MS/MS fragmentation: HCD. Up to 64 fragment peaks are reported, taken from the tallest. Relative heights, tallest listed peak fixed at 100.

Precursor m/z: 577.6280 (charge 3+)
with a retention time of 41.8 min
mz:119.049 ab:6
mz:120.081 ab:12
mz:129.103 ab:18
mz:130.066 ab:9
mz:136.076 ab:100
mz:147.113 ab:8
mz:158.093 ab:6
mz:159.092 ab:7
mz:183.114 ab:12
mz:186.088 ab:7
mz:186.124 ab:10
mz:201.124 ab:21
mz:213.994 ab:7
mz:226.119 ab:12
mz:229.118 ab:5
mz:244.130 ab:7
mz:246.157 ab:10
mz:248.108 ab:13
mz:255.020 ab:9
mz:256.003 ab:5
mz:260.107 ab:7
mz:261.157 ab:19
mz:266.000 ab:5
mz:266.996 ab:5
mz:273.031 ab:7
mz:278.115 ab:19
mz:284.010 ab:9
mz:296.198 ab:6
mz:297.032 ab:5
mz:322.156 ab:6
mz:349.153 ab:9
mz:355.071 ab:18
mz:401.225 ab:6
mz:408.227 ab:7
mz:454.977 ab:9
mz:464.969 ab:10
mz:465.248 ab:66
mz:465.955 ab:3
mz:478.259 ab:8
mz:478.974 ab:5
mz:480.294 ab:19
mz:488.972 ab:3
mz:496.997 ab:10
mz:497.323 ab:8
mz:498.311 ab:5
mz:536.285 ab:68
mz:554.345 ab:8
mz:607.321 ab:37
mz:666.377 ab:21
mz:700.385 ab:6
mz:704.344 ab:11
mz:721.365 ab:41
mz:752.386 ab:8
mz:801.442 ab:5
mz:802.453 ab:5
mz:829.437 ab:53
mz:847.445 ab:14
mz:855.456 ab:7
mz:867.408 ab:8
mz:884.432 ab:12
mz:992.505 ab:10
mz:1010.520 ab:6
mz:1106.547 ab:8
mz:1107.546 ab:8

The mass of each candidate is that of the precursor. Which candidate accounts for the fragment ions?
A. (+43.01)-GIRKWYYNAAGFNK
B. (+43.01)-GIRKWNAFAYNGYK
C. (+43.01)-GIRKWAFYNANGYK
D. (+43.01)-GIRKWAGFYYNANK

A

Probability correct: 90%
Ions assigned:
  147.113 y1
  261.157 y2
  408.227 y3
  465.248 y4
  536.285 y5
  607.321 y6
  721.365 y7
  884.432 y8
  498.311 b4
  1010.520 b7
  129.103 y1-H2O
  244.130 y2-NH3
  704.344 y7-NH3
  867.408 y8-NH3
  666.377 b5-H2O
  992.505 b7-H2O
  1106.547 b8-H2O
  1107.546 b8-NH3
  186.124 a2
  158.093 int NA-CO
  186.088 int NA
  278.115 int YN
  349.153 int YNA
  120.081 Imm-F
  136.076 Imm-Y
  159.092 Imm-W